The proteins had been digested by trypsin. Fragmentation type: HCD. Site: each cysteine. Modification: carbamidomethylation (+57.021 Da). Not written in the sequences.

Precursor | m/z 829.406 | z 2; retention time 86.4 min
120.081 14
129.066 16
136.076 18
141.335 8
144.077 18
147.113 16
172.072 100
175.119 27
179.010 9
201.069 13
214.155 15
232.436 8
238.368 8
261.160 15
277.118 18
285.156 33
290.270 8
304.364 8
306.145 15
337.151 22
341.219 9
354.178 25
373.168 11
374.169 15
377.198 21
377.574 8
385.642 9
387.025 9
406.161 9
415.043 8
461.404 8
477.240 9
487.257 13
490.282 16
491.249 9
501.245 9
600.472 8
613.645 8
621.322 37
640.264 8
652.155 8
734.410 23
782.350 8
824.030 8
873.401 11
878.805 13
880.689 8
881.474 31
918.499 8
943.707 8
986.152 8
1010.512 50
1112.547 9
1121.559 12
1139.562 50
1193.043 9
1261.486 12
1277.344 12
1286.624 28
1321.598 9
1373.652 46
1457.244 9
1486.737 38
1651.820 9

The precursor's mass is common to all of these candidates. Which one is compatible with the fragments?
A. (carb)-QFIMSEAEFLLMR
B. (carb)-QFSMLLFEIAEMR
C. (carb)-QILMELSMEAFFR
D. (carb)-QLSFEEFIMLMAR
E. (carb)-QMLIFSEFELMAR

(carb)-QLSFEEFIMLMAR, option D. Tally of matched b and y ions: 3 for A, 3 for B, 5 for C, 13 for D and 5 for E.

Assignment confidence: 99%
Explained peaks: 120.08 (immonium F), 144.08 (a1), 172.07 (b1), 175.12 (y1), 261.16 (int FI), 277.12 (int FE), 285.16 (b2), 354.18 (b3-H2O), 377.20 (y3), 406.16 (int FEE), 490.28 (y4), 501.25 (b4-H2O), 621.32 (y5), 734.41 (y6), 881.47 (y7), 1010.51 (y8), 1121.56 (y9-H2O), 1139.56 (y9), 1286.62 (y10), 1373.65 (y11), 1486.74 (y12)